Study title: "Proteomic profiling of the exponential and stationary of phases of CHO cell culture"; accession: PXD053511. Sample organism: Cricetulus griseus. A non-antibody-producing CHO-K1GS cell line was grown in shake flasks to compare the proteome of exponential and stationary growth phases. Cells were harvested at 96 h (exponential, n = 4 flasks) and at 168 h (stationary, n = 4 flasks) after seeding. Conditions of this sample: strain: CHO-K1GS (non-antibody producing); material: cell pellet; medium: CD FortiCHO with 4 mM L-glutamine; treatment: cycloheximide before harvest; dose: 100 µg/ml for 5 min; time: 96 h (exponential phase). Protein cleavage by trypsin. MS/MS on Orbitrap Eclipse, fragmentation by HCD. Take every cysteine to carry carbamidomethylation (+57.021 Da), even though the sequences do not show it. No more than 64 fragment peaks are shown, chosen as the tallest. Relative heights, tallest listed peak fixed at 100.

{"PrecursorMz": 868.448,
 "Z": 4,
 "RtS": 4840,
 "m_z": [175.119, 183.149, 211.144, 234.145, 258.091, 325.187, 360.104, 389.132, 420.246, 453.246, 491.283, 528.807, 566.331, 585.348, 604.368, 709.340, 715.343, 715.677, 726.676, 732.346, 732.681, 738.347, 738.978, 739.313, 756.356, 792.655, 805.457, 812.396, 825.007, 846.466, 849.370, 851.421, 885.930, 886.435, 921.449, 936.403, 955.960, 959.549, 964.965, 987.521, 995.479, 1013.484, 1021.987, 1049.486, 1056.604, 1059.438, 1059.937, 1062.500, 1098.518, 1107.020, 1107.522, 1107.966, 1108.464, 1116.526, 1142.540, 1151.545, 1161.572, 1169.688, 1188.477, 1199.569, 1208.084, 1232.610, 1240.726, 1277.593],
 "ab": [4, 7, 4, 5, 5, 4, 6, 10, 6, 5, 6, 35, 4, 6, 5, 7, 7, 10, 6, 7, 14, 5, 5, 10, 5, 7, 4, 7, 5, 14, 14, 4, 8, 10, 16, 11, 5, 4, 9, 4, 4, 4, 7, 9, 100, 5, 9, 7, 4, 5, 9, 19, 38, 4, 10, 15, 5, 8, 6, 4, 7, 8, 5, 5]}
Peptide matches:
  VLKEVEGMTPEHCIFASNTSALPINQIASVSK, probability 99%
Modified residues: only the fixed ones | Molecular formula: C151H248N40O49S2 | Calculated mass: 3469.7585 Da | Share of listed intensity explained: 58% | Bonds covered: 16 of 31 | Protein: Trifunctional enzyme subunit alpha, mitochondrial (Hadha, G3GXQ3) | Species: Cricetulus griseus | Measured neutral mass: 3469.763 Da | Order taken from the database: V1-T9, P10-I14, N25-Q26, S29-V30, S31-K32
What each peak is: 183.15 is int LP-CO | 211.14 is int LP | 234.15 is y2 | 325.19 is int PIN | 420.25 is y4 | 453.25 is int PINQ | 491.28 is y5 | 528.81 is y10++ | 566.33 is int PINQI | 585.35 is y11++ | 604.37 is y6 | 715.34 is b19+++ | 715.68 is b19+++ isotope | 812.40 is b14++ | 846.47 is y8 | 885.93 is b15++ | 886.44 is b15++ isotope | 921.45 is b16++ | 955.96 is b17-H2O++ | 959.55 is y9 | 964.97 is b17++ | 987.52 is b9 | 1021.99 is b18++ | 1056.60 is y10 | 1107.02 is b20-H2O++ | 1107.52 is b20-NH3++ | 1142.54 is b21-H2O++ | 1151.55 is b21++ | 1169.69 is y11 | 1199.57 is b22-NH3++ | 1208.08 is b22++ | 1240.73 is y12